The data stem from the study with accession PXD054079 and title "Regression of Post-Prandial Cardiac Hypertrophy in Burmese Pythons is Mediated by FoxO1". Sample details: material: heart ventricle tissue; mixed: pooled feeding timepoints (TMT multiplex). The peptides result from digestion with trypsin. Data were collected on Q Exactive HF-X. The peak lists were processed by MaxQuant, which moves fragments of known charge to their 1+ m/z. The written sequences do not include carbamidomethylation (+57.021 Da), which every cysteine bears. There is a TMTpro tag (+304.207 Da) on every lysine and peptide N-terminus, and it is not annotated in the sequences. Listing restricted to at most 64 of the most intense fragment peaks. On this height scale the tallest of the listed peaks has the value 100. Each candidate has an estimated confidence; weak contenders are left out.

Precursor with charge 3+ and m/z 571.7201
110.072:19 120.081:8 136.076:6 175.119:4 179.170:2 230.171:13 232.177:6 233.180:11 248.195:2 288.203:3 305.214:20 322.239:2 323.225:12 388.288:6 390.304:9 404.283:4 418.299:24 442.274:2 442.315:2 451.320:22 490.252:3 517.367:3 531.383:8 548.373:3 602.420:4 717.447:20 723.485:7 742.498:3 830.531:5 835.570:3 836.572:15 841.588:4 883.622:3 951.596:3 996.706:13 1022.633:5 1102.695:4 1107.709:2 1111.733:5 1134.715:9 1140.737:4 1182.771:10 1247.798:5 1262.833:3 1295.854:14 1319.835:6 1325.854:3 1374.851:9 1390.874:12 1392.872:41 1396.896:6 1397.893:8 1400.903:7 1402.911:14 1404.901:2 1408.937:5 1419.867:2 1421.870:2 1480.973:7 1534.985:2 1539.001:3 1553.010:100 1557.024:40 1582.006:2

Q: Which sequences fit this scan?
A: {"IIADIKK": 0.99}

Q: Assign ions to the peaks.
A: {"451.32": "y1", "883.62": "y2", "442.32": "y2^2+", "996.71": "y3", "1111.73": "y4", "1182.77": "y5", "1295.85": "y6", "418.30": "b1", "531.38": "b2", "602.42": "b3", "717.45": "b4", "830.53": "b5", "1262.83": "b6", "390.30": "a1", "305.21": "whole tag"}

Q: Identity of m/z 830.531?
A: It is b5 at m/z 830.531: the first 5 residues (IIADI), charge 1+.

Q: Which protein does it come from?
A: Charged multivesicular body protein 2a (CHMP2A, A0A9F2QZV9), residues 43 to 49.

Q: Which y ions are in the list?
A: y1, y2, y3, y4, y5 and y6.

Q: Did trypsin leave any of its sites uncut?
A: Uncut after K6; total 1.